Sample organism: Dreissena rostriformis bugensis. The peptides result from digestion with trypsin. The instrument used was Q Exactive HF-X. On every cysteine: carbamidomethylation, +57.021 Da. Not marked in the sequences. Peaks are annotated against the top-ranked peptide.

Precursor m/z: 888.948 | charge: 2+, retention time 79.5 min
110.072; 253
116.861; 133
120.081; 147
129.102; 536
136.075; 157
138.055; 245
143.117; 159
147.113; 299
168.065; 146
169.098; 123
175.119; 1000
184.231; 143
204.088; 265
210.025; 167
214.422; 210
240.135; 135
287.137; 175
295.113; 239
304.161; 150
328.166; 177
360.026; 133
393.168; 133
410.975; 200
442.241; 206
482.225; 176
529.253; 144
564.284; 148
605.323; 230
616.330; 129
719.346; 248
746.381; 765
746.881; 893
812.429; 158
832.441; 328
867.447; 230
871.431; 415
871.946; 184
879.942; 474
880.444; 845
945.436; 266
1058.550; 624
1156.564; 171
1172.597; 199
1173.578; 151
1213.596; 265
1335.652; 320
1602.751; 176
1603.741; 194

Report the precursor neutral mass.
That works out to 1775.881 Da: (m/z − 1.00728) × 2.

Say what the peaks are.
175.12	y1 +R
304.16	y2 +E
605.32	y5 +STL
832.44	y7 +NL
1058.55	y9 +PE
1172.60	y10 +N
1335.65	y11 +Y
746.38	y12++ +R
442.24	b4
719.35	b6 +YN
945.44	b8 +PE
1602.75	b14
287.14	y2-NH3
143.12	a2
879.94	p-H2O++
880.44	p-NH3++
136.08	imm. Y
746.88	y12++ isotope
1603.74	b14 isotope

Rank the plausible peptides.
GIDRYNPENLSTLER - firm, 99%

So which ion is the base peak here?
m/z 175.119, ion y1, the last residue (R), charge 1+.

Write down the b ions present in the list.
b4, b6, b8 and b14.

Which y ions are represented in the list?
y1, y2, y5, y7, y9, y10, y11 and y12.